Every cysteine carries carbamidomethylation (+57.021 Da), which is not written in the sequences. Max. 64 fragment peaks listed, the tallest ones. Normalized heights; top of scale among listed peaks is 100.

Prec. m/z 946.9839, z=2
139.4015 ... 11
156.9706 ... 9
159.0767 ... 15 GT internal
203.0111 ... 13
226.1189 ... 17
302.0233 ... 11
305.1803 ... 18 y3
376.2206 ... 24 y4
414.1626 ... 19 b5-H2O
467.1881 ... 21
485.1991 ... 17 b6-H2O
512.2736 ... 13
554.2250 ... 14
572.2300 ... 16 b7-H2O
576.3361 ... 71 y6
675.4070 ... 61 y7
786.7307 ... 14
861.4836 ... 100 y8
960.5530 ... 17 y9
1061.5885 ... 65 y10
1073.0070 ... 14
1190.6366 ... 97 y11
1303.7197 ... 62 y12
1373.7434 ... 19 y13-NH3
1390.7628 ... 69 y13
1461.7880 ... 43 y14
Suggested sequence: DGTGTASLETVWVSLASAK (confident)
Modifications: none
Calculated mass: 1891.9527 Da
Error: +0.3 ppm
Matched intensity: 84%
Bonds covered: 11 of 18
Protein match: ATP-dependent RNA helicase DHX30-like (LOC113499703, A0A7E5W767)
Residues: 635-653
Species: Trichoplusia ni
Neutral mass: 1891.953 Da
Order not fixed by the main ion series: D1-T5, S14-L15, S17-K19

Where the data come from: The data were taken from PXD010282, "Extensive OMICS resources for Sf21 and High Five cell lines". Species in the dataset: Spodoptera frugiperda and Trichoplusia ni. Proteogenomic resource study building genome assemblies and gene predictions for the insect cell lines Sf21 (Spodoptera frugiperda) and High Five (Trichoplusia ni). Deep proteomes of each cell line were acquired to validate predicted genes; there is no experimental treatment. Protease for the digest: trypsin. Note that fragments of known charge are reported as if singly charged.